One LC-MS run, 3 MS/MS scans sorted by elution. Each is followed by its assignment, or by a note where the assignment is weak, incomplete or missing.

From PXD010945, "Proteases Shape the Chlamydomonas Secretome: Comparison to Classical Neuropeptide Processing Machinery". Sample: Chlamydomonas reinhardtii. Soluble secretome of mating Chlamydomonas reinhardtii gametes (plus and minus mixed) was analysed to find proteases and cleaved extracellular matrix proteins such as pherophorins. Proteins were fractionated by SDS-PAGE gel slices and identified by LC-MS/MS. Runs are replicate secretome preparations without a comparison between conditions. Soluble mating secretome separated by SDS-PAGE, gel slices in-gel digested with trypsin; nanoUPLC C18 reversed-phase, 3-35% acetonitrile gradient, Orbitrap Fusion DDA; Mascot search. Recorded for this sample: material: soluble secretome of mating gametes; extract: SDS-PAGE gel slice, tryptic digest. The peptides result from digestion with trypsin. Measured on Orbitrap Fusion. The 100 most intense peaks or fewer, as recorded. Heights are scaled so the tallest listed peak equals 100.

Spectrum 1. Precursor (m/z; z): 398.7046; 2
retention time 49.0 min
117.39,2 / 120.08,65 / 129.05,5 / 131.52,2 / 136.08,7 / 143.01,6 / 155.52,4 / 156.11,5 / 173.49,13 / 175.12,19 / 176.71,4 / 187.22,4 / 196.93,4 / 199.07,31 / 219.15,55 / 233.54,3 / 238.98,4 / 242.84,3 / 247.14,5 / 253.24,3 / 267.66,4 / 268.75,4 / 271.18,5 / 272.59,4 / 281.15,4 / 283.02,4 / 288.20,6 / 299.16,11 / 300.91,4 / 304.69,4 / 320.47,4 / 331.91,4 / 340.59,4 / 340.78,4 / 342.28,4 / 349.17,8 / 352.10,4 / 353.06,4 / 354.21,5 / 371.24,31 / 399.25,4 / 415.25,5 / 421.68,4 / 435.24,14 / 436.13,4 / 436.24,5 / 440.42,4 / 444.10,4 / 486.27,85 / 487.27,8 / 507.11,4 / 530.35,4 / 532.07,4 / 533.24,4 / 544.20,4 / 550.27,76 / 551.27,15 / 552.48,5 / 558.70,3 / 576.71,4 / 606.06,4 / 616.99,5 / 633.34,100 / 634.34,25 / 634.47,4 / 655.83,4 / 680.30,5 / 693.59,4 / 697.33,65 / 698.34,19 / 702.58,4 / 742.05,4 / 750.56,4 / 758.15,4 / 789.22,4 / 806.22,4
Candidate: unknown

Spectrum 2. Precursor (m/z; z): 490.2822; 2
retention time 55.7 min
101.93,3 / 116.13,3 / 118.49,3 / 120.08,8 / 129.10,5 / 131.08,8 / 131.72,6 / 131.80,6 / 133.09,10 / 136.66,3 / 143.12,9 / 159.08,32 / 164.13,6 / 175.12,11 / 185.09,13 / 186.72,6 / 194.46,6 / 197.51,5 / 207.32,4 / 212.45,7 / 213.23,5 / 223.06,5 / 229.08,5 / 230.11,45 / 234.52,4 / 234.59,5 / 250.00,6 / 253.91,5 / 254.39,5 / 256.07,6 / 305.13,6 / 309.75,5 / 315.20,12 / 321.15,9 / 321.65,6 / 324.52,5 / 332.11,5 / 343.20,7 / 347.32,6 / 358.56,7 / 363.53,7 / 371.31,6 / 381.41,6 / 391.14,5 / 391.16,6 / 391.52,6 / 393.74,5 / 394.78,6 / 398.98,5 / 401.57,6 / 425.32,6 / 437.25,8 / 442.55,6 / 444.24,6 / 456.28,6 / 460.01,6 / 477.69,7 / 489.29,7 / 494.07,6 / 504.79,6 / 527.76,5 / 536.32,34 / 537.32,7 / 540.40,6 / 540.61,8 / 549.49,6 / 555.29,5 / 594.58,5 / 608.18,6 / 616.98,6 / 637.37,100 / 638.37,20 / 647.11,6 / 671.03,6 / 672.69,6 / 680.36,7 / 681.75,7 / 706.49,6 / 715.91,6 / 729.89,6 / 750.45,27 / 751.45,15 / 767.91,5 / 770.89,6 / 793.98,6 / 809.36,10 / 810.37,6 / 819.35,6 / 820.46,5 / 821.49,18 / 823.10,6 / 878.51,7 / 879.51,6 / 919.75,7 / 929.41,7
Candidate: not identified

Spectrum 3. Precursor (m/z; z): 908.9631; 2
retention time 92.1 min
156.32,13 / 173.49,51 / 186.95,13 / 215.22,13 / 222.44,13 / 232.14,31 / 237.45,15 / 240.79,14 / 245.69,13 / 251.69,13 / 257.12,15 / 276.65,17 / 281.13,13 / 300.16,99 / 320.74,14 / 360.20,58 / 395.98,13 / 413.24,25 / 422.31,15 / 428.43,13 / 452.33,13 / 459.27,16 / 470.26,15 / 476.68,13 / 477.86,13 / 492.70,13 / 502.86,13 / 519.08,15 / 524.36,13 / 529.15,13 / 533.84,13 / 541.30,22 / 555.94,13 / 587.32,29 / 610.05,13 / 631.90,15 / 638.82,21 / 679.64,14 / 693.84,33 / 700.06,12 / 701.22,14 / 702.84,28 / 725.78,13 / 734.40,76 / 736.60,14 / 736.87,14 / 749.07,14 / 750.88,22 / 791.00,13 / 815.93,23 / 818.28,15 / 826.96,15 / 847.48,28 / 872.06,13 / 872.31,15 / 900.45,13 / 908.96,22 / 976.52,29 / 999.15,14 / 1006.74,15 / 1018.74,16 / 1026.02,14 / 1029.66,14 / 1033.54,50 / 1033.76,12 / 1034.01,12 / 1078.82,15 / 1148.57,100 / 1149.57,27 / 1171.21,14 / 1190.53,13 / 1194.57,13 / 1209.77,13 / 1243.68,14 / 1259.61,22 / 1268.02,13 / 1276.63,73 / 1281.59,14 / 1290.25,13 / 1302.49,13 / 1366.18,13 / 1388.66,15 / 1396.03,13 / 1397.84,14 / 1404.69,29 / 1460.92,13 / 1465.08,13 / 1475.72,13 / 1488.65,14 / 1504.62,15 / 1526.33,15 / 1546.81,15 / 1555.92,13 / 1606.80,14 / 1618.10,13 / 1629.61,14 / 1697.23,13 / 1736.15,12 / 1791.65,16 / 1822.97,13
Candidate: unknown